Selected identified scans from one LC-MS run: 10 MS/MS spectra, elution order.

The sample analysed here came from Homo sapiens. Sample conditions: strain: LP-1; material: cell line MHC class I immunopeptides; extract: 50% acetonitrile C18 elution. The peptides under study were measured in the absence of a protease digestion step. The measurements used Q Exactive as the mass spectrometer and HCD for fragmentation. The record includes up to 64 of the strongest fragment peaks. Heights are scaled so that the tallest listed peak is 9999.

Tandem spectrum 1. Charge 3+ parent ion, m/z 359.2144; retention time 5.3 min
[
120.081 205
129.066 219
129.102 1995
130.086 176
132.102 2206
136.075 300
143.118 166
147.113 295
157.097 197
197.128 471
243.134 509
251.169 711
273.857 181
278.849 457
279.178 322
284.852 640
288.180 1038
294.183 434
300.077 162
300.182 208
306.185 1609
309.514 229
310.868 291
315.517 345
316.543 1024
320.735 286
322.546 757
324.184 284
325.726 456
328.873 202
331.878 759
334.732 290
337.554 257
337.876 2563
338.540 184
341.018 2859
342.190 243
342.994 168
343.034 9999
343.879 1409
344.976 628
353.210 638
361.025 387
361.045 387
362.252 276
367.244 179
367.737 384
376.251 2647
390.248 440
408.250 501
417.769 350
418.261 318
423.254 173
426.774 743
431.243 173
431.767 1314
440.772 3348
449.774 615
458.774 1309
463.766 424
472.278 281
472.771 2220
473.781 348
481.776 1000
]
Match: GVRKKVM(+15.99)EL
Match confidence: 0.95
Matched intensity: 17%
Backbone bonds with an ion: 4 of 8
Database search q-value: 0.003
Neutral mass: 1074.621 Da
Explained peaks:
472.771	b8^2+
132.102	y1
129.102	a2
353.210	parent-H2O^3+
243.134	y2-H2O
408.250	b7^2+
325.726	b6-H2O^2+
463.766	b8-H2O^2+
334.732	b6^2+
157.097	b2

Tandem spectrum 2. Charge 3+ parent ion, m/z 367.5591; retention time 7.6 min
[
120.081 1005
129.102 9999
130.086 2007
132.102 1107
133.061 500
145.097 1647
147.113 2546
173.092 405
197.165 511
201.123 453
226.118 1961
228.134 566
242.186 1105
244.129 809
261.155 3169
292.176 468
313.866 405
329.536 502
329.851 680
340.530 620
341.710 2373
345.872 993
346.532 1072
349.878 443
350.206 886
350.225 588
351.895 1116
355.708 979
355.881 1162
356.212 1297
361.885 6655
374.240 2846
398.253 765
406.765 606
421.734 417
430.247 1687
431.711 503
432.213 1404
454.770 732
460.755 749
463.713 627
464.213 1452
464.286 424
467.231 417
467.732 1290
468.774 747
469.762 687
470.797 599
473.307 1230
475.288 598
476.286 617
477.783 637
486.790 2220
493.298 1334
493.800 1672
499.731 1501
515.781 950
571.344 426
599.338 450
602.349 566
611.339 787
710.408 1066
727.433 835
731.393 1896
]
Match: KLKEEVINK
Match confidence: 0.99
Matched intensity: 52%
Backbone bonds with an ion: 8 of 8
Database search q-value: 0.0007
Neutral mass: 1099.655 Da
Explained peaks:
129.102	y1-H2O
361.885	parent-NH3^3+
261.155	y2
374.240	y3
147.113	y1
486.790	y8^2+
130.086	y1-NH3
731.393	y6
430.247	y7^2+
473.307	y4
242.186	b2
710.408	b6-NH3
355.708	b6-NH3^2+
727.433	b6
244.129	y2-NH3
611.339	b5-NH3
468.774	b8-H2O^2+
477.783	b8^2+
602.349	y5
421.734	y7-NH3^2+

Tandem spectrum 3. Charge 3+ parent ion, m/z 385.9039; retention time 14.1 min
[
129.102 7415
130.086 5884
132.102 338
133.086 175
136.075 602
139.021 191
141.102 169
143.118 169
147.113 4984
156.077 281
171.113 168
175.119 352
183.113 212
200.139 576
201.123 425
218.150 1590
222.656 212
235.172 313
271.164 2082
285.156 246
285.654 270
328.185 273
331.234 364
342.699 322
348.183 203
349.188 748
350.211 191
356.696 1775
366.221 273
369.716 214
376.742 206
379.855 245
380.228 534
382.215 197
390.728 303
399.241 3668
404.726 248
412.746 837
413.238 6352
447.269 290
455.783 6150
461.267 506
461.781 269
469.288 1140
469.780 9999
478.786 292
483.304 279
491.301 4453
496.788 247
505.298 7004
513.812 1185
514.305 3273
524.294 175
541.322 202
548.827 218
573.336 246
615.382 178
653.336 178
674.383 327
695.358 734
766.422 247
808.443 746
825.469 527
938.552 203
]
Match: RLRDNGLLAK
Match confidence: 0.99
Matched intensity: 65%
Backbone bonds with an ion: 6 of 9
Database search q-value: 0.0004
Neutral mass: 1154.690 Da
Explained peaks:
469.780	b8^2+
129.102	y1-H2O
505.298	b9^2+
413.238	b7^2+
130.086	y1-NH3
147.113	y1
271.164	b4^2+
356.696	b6^2+
218.150	y2
808.443	b7-NH3
695.358	b6-NH3
200.139	y2-H2O
380.228	parent-NH3^3+
825.469	b7
461.267	b8-NH3^2+
201.123	y2-NH3
331.234	y3
328.185	b5^2+
404.726	b7-NH3^2+
496.788	b9-NH3^2+
285.156	int. NGL
348.183	b6-NH3^2+
938.552	b8
541.322	b4
615.382	y6
524.294	b4-NH3
143.118	int. GL-CO
171.113	int. GL

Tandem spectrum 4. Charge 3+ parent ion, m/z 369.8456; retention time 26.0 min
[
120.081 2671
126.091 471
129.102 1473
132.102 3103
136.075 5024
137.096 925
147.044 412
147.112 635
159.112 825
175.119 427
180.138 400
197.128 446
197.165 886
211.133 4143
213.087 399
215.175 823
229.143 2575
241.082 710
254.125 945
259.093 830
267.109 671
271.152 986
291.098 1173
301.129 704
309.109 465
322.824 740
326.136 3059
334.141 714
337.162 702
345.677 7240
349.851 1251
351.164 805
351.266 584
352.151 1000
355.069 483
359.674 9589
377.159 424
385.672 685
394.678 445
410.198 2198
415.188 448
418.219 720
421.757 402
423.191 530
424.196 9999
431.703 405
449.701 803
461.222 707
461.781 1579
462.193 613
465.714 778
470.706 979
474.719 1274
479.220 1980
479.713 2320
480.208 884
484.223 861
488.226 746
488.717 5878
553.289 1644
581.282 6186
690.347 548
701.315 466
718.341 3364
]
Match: NRFYHEEL
Match confidence: 0.99
Matched intensity: 55%
Backbone bonds with an ion: 6 of 7
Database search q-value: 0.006
Neutral mass: 1106.515 Da
Explained peaks:
424.196	b6^2+
359.674	b5^2+
581.282	b4
488.717	b7^2+
136.075	immonium Y
718.341	b5
132.102	y1
120.081	immonium F
479.713	b7-H2O^2+
553.289	a4
271.152	b2
254.125	b2-NH3
480.208	b7-NH3^2+
259.093	int. EE
351.164	b5-NH3^2+
418.219	b3
241.082	int. EE-H2O
301.129	int. YH
267.109	int. HE
690.347	a5
701.315	b5-NH3
415.188	b6-H2O^2+

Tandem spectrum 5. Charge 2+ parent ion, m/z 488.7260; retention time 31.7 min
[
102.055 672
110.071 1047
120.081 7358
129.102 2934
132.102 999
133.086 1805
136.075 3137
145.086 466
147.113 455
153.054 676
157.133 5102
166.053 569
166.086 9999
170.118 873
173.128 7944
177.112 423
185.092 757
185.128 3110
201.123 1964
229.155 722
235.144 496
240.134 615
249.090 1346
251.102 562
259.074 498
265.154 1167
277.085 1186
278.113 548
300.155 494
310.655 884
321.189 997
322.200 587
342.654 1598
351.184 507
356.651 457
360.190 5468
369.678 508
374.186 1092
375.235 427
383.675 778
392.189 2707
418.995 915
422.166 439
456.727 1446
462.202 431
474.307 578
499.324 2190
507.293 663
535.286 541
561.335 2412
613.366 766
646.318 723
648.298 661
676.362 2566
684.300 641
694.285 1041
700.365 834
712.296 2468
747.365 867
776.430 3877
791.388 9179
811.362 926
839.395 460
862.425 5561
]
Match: M(+15.99)EGKSYVF
Match confidence: 0.95
Matched intensity: 31%
Backbone bonds with an ion: 4 of 7
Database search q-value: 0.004
Neutral mass: 975.437 Da
Explained peaks:
166.086	y1
120.081	immonium F
136.075	immonium Y
712.296	b6
456.727	parent-CH4SO^2+
249.090	a2
277.085	b2
265.154	y2
694.285	b6-H2O
811.362	b7
747.365	b7-CH4SO
700.365	y6
102.055	immonium E
648.298	b6-CH4SO
684.300	a6
259.074	b2-H2O
356.651	b6^2+
462.202	b4

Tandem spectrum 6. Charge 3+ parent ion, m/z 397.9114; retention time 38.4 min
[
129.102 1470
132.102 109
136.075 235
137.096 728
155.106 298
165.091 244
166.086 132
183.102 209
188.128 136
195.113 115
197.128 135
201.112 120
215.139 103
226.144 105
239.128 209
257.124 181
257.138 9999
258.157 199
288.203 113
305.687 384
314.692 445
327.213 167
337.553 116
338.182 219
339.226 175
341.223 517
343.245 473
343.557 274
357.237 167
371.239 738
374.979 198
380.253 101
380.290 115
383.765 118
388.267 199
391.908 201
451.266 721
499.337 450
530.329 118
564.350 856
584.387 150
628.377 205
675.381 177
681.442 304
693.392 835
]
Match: RTLKEILRY
Match confidence: 0.99
Matched intensity: 26%
Backbone bonds with an ion: 6 of 8
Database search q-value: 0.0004
Neutral mass: 1190.712 Da
Explained peaks:
564.350	y4
693.392	y5
371.239	b3
451.266	y3
343.245	a3
499.337	b4
314.692	b5^2+
305.687	b5-H2O^2+
136.075	immonium Y
338.182	y2
628.377	b5
391.908	parent-H2O^3+
258.157	b2
675.381	y5-H2O

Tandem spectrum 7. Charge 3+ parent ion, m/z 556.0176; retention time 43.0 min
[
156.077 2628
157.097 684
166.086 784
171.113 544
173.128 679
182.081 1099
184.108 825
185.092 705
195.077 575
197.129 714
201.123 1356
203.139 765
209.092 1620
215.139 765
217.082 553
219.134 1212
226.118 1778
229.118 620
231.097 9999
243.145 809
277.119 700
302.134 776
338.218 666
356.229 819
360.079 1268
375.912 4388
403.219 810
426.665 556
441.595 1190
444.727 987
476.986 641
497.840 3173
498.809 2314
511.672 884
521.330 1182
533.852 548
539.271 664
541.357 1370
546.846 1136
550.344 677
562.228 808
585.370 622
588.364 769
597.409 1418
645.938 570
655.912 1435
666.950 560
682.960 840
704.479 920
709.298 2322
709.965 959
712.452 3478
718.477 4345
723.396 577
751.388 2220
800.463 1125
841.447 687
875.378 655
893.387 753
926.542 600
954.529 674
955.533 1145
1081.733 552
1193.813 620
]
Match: NKILRILKSKGLAPD
Match confidence: 0.90
Matched intensity: 32%
Backbone bonds with an ion: 4 of 14
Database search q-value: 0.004
Neutral mass: 1665.031 Da
Explained peaks:
231.097	y2
718.477	b13^2+
712.452	y13^2+
226.118	b2-NH3
655.912	y12^2+
709.965	b13-NH3^2+
682.960	b12^2+
356.229	b3
243.145	b2
302.134	y3
550.344	parent-NH3^3+
338.218	b3-H2O

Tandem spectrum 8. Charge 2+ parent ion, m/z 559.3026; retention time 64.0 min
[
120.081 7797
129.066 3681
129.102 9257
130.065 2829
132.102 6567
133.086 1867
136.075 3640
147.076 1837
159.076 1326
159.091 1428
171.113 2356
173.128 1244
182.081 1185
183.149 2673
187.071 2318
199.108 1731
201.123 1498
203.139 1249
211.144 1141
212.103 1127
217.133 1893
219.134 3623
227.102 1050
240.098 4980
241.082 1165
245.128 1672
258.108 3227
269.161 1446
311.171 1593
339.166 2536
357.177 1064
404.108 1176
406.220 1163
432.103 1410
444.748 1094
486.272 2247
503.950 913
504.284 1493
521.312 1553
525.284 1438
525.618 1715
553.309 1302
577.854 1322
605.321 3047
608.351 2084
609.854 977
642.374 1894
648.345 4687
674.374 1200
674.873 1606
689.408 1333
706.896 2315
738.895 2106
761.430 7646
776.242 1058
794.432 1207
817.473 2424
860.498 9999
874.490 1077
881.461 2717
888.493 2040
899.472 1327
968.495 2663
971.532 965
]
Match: EQVLRWSSL
Match confidence: 0.99
Matched intensity: 40%
Backbone bonds with an ion: 5 of 8
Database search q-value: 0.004
Neutral mass: 1116.591 Da
Explained peaks:
860.498	y7
761.430	y6
132.102	y1
240.098	b2-H2O
648.345	y5
219.134	y2
258.108	b2
881.461	b7-H2O
968.495	b8-H2O
339.166	b3-H2O
486.272	y8-NH3^2+
608.351	b5-H2O
201.123	y2-H2O
159.091	immonium W
899.472	b7
794.432	b6-H2O
241.082	b2-NH3
357.177	b3
971.532	y8-NH3

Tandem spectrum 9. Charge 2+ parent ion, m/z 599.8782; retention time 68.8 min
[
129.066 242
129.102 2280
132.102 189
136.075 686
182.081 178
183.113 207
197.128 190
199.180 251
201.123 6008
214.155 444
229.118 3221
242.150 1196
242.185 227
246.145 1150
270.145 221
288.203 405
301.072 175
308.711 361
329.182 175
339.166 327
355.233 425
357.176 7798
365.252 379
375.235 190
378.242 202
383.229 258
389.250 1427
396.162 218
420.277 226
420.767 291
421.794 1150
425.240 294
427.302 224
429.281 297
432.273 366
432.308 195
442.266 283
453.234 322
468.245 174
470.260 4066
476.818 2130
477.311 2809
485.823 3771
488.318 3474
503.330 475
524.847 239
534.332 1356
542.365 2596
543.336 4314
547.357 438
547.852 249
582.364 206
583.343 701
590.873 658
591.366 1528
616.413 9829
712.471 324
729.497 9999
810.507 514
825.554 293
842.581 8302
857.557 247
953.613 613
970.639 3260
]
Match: DLQLIKVTRL
Match confidence: 0.99
Matched intensity: 85%
Backbone bonds with an ion: 9 of 9
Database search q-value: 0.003
Neutral mass: 1197.742 Da
Explained peaks:
729.497	y6
616.413	y5
842.581	y7
357.176	b3
201.123	a2
470.260	b4
485.823	y8^2+
488.318	y4
970.639	y8
229.118	b2
477.311	y8-NH3^2+
542.365	y9^2+
476.818	y8-H2O^2+
591.366	parent-NH3^2+
389.250	y3
534.332	b9^2+
242.150	int. LQ
421.794	y7^2+
583.343	b5
590.873	parent-H2O^2+
953.613	y8-NH3
810.507	b7
214.155	int. LQ-CO
355.233	int. LQL
288.203	y2
365.252	y6^2+
308.711	y5^2+
339.166	b3-H2O
712.471	y6-NH3
453.234	b4-NH3
825.554	y7-NH3
442.266	a4
242.185	int. IK
132.102	y1
329.182	a3

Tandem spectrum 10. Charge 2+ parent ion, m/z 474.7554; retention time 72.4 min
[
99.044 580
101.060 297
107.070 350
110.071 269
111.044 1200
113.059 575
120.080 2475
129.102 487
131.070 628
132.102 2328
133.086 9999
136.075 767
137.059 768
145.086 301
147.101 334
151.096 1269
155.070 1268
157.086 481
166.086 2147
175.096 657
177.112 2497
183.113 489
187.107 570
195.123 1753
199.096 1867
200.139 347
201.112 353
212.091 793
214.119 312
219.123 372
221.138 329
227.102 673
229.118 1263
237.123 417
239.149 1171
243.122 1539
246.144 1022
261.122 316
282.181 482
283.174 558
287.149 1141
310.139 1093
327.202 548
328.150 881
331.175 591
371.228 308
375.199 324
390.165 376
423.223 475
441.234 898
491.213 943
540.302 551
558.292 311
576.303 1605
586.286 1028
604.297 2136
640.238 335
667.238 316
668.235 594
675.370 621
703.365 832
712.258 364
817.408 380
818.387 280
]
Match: YPETLVNL
Match confidence: 0.99
Matched intensity: 23%
Backbone bonds with an ion: 6 of 7
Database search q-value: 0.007
Neutral mass: 947.496 Da
Explained peaks:
132.102	y1
604.297	b5
576.303	a5
229.118	y2-NH3
586.286	b5-H2O
246.144	y2
491.213	b4
703.365	b6
136.075	immonium Y
675.370	a6
327.202	y3-H2O
817.408	b7
390.165	b3
261.122	b2